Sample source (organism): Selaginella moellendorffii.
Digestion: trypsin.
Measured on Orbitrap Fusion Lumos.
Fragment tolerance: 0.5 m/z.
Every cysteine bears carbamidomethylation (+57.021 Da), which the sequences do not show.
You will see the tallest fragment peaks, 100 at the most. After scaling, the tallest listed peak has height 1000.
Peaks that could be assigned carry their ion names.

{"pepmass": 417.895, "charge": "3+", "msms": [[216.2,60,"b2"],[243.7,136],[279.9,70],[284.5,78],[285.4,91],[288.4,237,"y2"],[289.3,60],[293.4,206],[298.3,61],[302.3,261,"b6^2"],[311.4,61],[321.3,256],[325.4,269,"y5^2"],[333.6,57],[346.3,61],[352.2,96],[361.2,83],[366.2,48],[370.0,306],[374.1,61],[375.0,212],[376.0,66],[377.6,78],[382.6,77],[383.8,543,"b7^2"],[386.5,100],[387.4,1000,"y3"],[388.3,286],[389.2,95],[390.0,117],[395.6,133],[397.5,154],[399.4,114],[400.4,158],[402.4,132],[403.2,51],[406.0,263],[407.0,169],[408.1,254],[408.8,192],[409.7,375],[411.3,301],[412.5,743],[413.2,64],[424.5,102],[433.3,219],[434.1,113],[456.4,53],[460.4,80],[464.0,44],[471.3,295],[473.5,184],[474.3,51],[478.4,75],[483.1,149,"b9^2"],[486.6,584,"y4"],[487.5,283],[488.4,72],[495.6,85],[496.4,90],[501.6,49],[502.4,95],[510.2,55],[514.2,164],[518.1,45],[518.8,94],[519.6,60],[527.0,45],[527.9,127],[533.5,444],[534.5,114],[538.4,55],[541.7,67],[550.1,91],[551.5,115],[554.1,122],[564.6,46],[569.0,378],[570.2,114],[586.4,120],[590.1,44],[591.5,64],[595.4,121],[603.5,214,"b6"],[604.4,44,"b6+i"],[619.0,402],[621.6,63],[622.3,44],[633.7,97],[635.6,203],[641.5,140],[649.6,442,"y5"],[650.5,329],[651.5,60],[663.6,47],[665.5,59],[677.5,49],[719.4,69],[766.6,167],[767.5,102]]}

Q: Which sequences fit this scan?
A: SKDGSQYVVIR (confidence 99%)

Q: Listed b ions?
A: b2, b6, b7 and b9.